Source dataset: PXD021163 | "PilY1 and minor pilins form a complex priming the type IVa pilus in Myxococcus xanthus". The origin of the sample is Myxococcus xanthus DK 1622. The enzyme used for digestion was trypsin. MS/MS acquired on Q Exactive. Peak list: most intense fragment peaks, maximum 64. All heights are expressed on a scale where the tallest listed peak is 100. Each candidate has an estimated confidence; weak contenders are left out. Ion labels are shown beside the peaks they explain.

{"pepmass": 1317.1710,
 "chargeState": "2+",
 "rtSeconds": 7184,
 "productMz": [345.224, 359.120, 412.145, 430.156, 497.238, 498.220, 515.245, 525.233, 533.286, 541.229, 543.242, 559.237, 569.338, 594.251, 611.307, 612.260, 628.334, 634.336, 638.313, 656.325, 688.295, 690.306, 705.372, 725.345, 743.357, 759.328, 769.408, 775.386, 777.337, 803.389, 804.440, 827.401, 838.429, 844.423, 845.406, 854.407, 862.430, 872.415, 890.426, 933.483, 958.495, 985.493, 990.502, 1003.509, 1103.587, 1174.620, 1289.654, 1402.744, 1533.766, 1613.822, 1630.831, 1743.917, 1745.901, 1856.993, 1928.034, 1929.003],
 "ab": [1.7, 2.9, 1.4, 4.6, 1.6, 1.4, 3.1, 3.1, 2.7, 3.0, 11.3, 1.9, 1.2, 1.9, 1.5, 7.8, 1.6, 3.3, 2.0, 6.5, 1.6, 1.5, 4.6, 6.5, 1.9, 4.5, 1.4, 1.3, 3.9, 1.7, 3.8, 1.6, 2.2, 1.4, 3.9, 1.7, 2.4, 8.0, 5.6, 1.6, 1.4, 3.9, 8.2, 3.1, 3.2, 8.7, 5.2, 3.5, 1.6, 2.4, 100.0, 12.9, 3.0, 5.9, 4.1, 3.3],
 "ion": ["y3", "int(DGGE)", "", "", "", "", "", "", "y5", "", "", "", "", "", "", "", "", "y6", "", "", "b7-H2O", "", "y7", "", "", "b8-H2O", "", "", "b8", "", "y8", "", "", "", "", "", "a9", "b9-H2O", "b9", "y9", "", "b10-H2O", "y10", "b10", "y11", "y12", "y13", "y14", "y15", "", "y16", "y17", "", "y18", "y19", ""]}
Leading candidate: FSLDGGEALIPMLDALGEVATGMGLR - 0.99
Modified residues: none
Chemical formula: C115H189N29O37S2
Calculated monoisotopic mass: 2632.3241 Da
Mass error: +1.3 ppm
Share of listed intensity explained: 70%
Bond coverage: 16 of 25
Taxon: Myxococcus xanthus
Residues the ladder does not order: F1-E7, G22-M23, G24-R26